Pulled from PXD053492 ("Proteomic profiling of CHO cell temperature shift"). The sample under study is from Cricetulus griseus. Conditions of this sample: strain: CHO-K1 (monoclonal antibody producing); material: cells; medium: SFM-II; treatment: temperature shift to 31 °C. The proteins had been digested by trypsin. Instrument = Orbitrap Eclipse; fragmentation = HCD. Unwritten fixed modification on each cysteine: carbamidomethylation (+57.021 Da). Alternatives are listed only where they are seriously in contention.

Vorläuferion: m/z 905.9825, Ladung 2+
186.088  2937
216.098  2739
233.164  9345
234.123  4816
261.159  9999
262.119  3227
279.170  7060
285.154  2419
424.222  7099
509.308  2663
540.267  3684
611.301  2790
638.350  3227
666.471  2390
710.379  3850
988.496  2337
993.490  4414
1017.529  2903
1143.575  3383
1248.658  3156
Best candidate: FIYITPEELAAVANFI 0.90
Modified residues: none; Monoisotopic mass: 1809.9553 Da; Share of listed intensity explained: 76%; Bond coverage: 6 of 15; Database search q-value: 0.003; Precursor neutral mass: 1809.950 Da; Termini: one end was not made by the enzyme; Order not shown by the fragments: F1-I2, I4-T5, P6-E8, L9-A11, V12-N14, F15-I16
Annotation: {"internal AN": 186.088, "a2": 233.164, "internal NF-CO": 234.123, "b2": 261.159, "internal NF": 262.119, "y2": 279.170, "internal VAN": 285.154, "b3": 424.222, "internal PEELA": 540.267, "internal PEELAA": 611.301, "b5": 638.350, "b8": 993.490, "b11": 1248.658}